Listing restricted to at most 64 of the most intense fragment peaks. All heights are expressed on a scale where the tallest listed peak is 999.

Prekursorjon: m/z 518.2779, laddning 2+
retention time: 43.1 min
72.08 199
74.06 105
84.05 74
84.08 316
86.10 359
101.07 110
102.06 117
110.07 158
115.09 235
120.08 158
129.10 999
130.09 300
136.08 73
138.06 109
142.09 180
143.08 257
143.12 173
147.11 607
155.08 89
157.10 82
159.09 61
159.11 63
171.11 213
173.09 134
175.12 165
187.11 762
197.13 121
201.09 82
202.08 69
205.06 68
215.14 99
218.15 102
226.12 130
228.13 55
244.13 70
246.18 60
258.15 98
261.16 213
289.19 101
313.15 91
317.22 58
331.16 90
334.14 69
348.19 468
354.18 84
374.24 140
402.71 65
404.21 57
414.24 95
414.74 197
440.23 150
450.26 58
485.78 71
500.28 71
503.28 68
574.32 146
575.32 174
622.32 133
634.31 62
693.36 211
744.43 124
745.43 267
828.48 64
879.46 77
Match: GVK(cm)AAFDAAK
Certainty: likely, 75%
Could also be: anything else [long shot, 25%]
Measured neutral mass: 1034.541 Da
Peak assignments: 129.10 = a2; 147.11 = y1; 84.08 = immonium K-NH3; 130.09 = y1-NH3; 693.36 = y7; 72.08 = immonium V; 120.08 = immonium F; 440.23 = y8++; 622.32 = y6; 218.15 = y2; 289.19 = y3; 414.24 = b4; 157.10 = b2; 879.46 = y8; 334.14 = AFD internal; 404.21 = y4

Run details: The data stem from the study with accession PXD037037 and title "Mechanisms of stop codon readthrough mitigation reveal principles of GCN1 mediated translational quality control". Species in the dataset: Caenorhabditis elegans and Homo sapiens. The digesting enzyme was trypsin. Peptides were fragmented with HCD and the spectra were recorded on Q Exactive HF.